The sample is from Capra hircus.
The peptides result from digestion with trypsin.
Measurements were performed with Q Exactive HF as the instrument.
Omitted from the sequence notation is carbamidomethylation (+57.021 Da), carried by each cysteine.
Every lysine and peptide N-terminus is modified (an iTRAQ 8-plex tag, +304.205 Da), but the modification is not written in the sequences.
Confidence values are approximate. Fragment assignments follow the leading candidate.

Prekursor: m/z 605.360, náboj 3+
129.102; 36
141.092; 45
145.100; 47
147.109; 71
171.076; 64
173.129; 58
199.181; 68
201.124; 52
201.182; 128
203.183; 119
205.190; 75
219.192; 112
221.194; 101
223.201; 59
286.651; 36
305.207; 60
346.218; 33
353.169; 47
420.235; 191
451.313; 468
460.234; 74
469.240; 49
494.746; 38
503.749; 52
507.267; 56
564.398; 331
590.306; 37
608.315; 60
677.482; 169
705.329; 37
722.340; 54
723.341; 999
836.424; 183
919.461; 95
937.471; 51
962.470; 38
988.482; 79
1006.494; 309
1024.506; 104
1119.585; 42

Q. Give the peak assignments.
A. 723.341 b4, 451.313 y1, 564.398 y2, 1006.494 b7-H2O, 420.235 b1, 836.424 b5, 677.482 y3, 1024.506 b7, 919.461 b6-H2O, 608.315 b3, 173.129 int SI-CO, 507.267 b2, 201.124 int SI, 937.471 b6, 1119.585 b8-H2O, 705.329 b4-H2O, 590.306 b3-H2O

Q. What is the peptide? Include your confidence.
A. DSTDITSILLK (secure, 99%)

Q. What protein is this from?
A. E3 ubiquitin-protein ligase HACE1 (HACE1, A0A452G4A0), residues 384 to 394 (shared; other genes: 3).